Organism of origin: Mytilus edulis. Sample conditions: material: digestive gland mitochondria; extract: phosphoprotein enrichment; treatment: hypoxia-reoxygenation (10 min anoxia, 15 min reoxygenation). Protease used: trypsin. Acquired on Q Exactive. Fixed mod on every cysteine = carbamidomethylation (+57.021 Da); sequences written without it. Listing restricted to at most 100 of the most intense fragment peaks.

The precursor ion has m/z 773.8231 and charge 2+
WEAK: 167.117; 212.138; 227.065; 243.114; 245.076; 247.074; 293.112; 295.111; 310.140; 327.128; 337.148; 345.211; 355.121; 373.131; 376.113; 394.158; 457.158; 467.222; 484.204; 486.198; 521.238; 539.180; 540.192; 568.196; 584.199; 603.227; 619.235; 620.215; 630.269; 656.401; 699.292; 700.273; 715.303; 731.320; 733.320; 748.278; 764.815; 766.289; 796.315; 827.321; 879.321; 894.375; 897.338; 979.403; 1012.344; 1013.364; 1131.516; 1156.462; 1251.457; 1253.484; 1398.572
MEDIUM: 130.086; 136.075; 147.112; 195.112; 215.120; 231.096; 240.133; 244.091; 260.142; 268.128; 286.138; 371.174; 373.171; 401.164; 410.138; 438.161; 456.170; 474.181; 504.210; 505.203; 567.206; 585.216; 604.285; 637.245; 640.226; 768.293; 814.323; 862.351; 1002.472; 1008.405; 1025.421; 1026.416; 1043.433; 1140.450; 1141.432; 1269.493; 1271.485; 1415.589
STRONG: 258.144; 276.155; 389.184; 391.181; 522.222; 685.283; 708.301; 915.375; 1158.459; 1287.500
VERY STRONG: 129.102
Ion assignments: 147.112: y1+, 276.155: y2+, 391.181: y3+, 522.222: y4+, 685.283: y5+, 814.323: y6+, 915.375: y7+, 1043.433: y8+, 1158.459: y9+, 1287.500: y10+, 1415.589: y11+, 708.301: y11++, 260.142: b2+, 389.184: b3+, 504.210: b4+, 733.320: b6+, 862.351: b7+, 1025.421: b8+, 1156.462: b9+, 1271.485: b10+, 129.102: y1-H2O+, 130.086: y1-NH3+, 258.144: y2-H2O+, 373.171: y3-H2O+, 796.315: y6-H2O+, 1140.450: y9-H2O+, 1141.432: y9-NH3+, 1269.493: y10-H2O+, 1398.572: y11-NH3+, 699.292: y11-H2O++, 243.114: b2-NH3+, 371.174: b3-H2O+, 486.198: b4-H2O+, 715.303: b6-H2O+, 1253.484: b10-H2O+, 764.815: precursor-H2O++, 227.065: int(ED-H2O), 231.096: int(TE), 244.091: int(DQ), 245.076: int(ED), 247.074: int(MD), 293.112: int(EY), 295.111: int(YM), 376.113: int(MDE), 394.158: int(TEY), 410.138: int(YMD), 474.181: int(EDQT), 539.180: int(EYMD), 136.075: imm. Y, 1026.416: b8+ iso1
Best hit: MKEDQTEYMDEK 0.99
Mass error: -0.7 ppm
Share of listed intensity explained: 79%
Cleavages seen: 11 of 11
Neutral mass: 1545.632 Da
Cleavage: one end was not made by the enzyme
Order taken from the database: none